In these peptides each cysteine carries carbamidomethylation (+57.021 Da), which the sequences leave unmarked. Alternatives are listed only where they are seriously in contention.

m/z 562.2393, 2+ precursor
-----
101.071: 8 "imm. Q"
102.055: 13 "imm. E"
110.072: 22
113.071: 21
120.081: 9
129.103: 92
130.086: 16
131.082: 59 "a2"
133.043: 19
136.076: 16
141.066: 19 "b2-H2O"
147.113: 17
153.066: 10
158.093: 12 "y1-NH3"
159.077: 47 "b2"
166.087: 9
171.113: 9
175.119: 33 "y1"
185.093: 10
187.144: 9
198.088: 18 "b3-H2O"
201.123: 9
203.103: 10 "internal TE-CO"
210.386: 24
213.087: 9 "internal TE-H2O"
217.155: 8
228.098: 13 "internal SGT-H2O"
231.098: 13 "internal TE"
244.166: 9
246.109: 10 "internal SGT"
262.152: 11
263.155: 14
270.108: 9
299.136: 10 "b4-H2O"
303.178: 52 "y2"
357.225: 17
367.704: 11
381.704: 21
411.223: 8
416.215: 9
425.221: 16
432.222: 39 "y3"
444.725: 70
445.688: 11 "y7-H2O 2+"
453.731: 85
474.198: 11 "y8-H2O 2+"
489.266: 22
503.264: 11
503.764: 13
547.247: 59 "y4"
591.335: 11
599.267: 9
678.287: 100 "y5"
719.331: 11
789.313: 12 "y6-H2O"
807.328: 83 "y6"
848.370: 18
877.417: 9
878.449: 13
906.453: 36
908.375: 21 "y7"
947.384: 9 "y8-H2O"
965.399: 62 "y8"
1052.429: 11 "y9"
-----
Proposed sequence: ASGTEMDEQR, 0.99
Monoisotopic mass: 1122.4612 Da; Error: +2.6 ppm; Cleavages seen: 9 of 9; Protein match: Ras GTPase-activating-like protein IQGAP1 isoform X1 (LOC116297454, A0A6P8IA18); Protein positions: 29-38; Precursor neutral mass: 1122.464 Da

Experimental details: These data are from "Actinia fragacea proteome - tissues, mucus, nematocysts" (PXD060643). Sample organism: Actinia fragacea. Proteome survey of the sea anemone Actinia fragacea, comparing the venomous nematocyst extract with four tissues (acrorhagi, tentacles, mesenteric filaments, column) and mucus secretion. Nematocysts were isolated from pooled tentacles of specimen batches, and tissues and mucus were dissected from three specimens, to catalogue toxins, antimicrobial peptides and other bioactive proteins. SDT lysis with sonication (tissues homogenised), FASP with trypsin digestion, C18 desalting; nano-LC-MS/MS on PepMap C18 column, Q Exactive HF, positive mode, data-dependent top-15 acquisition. Conditions of this sample: extract: SDT buffer protein extract, trypsin digest. The proteins underwent trypsin digestion. Instrument: Q Exactive HF; fragmentation: HCD.